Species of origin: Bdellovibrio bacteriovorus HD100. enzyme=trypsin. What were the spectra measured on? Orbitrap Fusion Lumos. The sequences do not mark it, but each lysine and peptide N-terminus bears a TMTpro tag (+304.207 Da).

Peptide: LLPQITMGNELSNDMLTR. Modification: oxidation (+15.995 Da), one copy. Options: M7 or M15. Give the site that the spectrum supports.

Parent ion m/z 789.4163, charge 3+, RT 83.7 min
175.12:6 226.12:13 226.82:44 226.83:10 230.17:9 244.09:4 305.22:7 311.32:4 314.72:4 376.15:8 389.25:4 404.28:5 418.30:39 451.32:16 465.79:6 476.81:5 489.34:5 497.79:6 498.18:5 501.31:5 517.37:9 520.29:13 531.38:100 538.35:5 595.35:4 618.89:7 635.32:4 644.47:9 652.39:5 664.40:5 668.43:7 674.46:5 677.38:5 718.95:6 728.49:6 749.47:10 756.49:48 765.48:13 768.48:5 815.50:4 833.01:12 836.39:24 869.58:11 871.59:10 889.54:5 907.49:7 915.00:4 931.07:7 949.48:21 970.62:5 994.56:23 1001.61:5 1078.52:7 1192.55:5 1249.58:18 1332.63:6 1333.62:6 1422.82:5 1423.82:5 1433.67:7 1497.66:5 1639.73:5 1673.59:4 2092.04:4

The modification lies on M7, hence LLPQITM[Oxidation]GNELSNDMLTR. M7, not M15, is consistent with y7 at 836.39, y8 at 949.48 and y11 at 1249.58.

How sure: secure
Fragment annotation: b2 531.38, b4 756.49, b1 418.30, y7 836.39, y8 949.48, y11 1249.58, y4 520.29, internal PQ 226.12, b5 869.58, y13-CH4SO 1433.67, y9 1078.52, whole tag 305.22, y1 175.12, a4 728.49, y12-CH4SO 13C 1333.62, y12-CH4SO 1332.63, b6 970.62, y13 1497.66, y10 1192.55, y3 389.25, y5 635.32, internal NE 244.09